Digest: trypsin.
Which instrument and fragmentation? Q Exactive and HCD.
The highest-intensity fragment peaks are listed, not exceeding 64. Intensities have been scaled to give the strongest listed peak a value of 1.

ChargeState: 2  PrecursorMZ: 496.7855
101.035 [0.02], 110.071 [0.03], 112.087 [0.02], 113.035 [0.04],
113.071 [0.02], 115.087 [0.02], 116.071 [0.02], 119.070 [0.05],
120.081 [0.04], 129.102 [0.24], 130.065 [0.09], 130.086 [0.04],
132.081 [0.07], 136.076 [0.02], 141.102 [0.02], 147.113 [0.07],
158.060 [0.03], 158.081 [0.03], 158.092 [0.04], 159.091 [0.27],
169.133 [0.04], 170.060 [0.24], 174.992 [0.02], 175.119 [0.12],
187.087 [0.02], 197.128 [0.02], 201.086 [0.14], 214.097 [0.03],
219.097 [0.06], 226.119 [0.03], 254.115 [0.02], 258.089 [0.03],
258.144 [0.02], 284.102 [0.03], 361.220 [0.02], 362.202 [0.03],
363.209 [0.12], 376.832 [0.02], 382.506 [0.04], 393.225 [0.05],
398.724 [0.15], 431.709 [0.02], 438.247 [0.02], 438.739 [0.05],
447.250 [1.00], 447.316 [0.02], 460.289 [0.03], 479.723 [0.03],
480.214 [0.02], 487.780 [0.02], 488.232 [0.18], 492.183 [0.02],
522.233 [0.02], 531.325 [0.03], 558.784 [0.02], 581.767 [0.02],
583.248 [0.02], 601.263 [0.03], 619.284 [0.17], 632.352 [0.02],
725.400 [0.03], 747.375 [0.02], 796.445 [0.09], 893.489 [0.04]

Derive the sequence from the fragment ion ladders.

With a charge of 2+, the precursor at m/z 496.7855 amounts to 991.556 Da as a neutral molecule.

y series read C-terminus first; origin at water plus a proton (19.018):
y1 175.119: +156.101 = R
y3 361.220: +186.101 = maybe S + V; order not shown
y4 460.289: +99.069 = V
y5 531.325: +71.036 = A
y6 725.400: +194.075 = H(+57.02)
y7 796.445: +71.045 = A
y8 893.489: +97.044 = P
Last y -> MH+ (whole peptide): 99.07 = V

Reading the b ions from the N-terminus, with a proton (1.007) as the start:
b2 197.128: +196.121 = maybe P + V; order not shown
b(n) 632.352: +435.224 = a gap (residues unknown)
Last b ion to whole peptide (MH+, less water): 342.20 = a gap (residues unknown)

Putting the steps together: VPAH[+57.0215]AV[186.101]R. This is not a full sequence.

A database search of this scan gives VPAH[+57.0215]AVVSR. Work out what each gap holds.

186.101: VS, 186.100 by calculation
The peptide's calculated mass is 991.556 Da.

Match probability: 90%
Fragment assignments: 110.071 -> Imm-H | 112.087 -> Imm-R-NH3 | 158.092 -> y1-NH3 | 169.133 -> a2 | 175.119 -> y1 | 197.128 -> b2 | 258.144 -> b5-H2O++ | 361.220 -> y3 | 363.209 -> y6++ | 398.724 -> y7++ | 438.247 -> y8-H2O++ | 438.739 -> y8-NH3++ | 447.250 -> y8++ | 460.289 -> y4 | 487.780 -> precursor-H2O++ | 531.325 -> y5 | 632.352 -> b6 | 725.400 -> y6 | 796.445 -> y7 | 893.489 -> y8